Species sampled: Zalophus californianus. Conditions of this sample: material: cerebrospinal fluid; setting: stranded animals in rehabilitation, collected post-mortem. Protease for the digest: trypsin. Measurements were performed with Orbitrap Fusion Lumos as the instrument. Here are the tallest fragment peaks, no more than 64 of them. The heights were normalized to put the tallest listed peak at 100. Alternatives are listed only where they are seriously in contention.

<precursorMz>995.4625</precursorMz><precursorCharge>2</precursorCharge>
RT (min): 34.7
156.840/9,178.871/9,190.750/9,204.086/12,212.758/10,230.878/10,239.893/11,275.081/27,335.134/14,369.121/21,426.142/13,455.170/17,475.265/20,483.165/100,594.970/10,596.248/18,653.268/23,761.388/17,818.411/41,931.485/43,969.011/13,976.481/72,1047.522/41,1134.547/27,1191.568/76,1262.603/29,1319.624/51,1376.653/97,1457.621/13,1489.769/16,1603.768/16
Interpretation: EPC(cam)GGLGGAGSAGTGGGTASGGVR
Match probability: 90%
Mods: carbamidomethylation on C3 | Elemental formula: C77H128N28O32S | Precursor error: +6.7 ppm | Share of listed intensity explained: 78% | Cleavages seen: 11 of 23 | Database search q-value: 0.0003 | Protein: Hyaluronan and proteoglycan link protein 4 (HAPLN4, A0A6J2C8C3) | Residues: 228-251 | Precursor neutral mass: 1988.910 Da | Order not fixed by the main ion series: E1-C3, G4-L6, G13-T14, G16-A19, S20-R24
Assignments: 483.165 (b5-H2O) | 1376.653 (y18) | 1191.568 (y15) | 976.481 (y12) | 1319.624 (y17) | 818.411 (y10) | 1047.522 (y13) | 1262.603 (y16) | 275.081 (int(C(cam)GG)) | 1134.547 (y14) | 653.268 (b7-H2O) | 369.121 (b3-H2O) | 475.265 (y5) | 596.248 (b6-H2O) | 761.388 (y9) | 1603.768 (y21) | 426.142 (b4-H2O)